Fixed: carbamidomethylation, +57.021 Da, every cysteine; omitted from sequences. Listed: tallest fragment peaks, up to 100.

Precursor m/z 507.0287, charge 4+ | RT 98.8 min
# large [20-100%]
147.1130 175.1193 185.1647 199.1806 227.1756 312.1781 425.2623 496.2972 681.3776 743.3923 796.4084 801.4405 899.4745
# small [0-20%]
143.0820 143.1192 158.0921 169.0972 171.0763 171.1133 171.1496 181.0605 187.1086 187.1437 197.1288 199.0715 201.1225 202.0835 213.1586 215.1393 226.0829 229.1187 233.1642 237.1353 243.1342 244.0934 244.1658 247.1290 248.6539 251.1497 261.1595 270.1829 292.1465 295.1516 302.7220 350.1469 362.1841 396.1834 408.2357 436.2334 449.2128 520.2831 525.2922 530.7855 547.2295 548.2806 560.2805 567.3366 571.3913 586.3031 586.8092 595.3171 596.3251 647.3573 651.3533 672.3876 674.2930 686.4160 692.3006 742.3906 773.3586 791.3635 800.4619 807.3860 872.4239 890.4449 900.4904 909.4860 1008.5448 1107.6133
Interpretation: LIENPDHVVVLDNAALHR
Confidence: secure, 99%
Alternatives: none
Modified residues: none; Formula: C89H145N27O27; Intensity explained: 41%; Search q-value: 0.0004; Protein match: Tubulin gamma chain (tbg-1, P34475); Precursor neutral mass: 2024.086 Da
Ion assignments:
| m/z | ion |
|---|---|
| 175.1193 | y(1) |
| 312.1781 | y(2) |
| 425.2623 | y(3) |
| 496.2972 | y(4) |
| 248.6539 | y(4)++ |
| 567.3366 | y(5) |
| 681.3776 | y(6) |
| 796.4084 | y(7) |
| 909.4860 | y(8) |
| 1008.5448 | y(9) |
| 1107.6133 | y(10) |
| 672.3876 | y(12)++ |
| 227.1756 | b(2) |
| 158.0921 | y(1)-NH3 |
| 295.1516 | y(2)-NH3 |
| 408.2357 | y(3)-NH3 |
| 199.1806 | a(2) |
| 350.1469 | int. PDH |
| 449.2128 | int. PDHV |
| 548.2806 | int. PDHVV |

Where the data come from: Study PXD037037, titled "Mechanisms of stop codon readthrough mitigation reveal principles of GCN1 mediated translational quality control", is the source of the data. Species in the dataset: Caenorhabditis elegans and Homo sapiens. Digestion: trypsin. Acquisition details: instrument Q Exactive HF, fragmentation HCD.